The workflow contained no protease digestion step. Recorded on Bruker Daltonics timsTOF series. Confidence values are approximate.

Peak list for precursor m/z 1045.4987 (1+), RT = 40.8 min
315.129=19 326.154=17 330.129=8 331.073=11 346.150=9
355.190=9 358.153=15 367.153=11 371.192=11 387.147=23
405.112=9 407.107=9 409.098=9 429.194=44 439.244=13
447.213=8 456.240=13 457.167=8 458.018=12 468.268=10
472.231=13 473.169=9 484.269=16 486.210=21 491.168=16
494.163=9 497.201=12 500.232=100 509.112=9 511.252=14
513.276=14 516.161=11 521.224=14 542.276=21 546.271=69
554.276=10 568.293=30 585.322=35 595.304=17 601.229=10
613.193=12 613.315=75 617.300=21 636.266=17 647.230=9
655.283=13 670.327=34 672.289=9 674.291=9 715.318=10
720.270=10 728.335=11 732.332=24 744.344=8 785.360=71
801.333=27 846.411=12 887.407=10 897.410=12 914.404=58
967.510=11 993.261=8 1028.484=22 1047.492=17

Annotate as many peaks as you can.
| m/z | ion |
|---|---|
| 358.15 | y3-H2O+ |
| 429.19 | b4+ |
| 472.23 | a5+ |
| 500.23 | b5+ |
| 546.27 | y5+ |
| 585.32 | a6+ |
| 595.30 | b6-H2O+ |
| 613.32 | b6+ |
| 617.30 | y6+ |
| 670.33 | b7+ |
| 732.33 | y7+ |
| 785.36 | b8+ |
| 914.40 | b9+ |
| 1028.48 | p-NH3+ |

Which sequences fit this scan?
  AELDALGDEL [0.99]

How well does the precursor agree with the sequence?
The error is -5.8 ppm relative to the theoretical m/z of 1045.5048.

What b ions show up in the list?
b4, b5, b6, b7, b8 and b9.